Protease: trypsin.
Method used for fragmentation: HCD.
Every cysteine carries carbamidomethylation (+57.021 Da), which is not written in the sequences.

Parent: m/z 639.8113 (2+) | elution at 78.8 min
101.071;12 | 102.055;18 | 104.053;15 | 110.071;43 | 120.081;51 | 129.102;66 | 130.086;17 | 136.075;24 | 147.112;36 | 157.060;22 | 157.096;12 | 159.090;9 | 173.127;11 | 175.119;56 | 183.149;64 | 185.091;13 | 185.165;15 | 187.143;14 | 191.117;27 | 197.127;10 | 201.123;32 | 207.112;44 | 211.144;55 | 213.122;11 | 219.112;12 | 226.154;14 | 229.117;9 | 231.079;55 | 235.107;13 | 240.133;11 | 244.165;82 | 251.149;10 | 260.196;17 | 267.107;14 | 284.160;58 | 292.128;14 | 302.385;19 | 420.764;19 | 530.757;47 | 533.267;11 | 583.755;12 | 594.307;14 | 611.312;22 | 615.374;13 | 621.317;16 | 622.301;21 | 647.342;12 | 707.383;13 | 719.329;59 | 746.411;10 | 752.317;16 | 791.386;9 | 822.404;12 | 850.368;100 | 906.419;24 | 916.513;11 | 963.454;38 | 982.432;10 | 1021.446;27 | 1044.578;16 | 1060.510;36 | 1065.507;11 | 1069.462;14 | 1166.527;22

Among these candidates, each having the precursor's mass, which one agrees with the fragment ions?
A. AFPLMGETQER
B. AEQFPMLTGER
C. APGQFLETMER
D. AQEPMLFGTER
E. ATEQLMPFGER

Choice A (AFPLMGETQER).

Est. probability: 0.99
Peak annotations: 101.071 (imm. Q), 102.055 (imm. E), 104.053 (imm. M), 120.081 (imm. F), 175.119 (y1), 191.117 (a2), 219.112 (b2), 530.757 (y9++), 533.267 (y4), 719.329 (y6), 850.368 (y7), 963.454 (y8), 1060.510 (y9)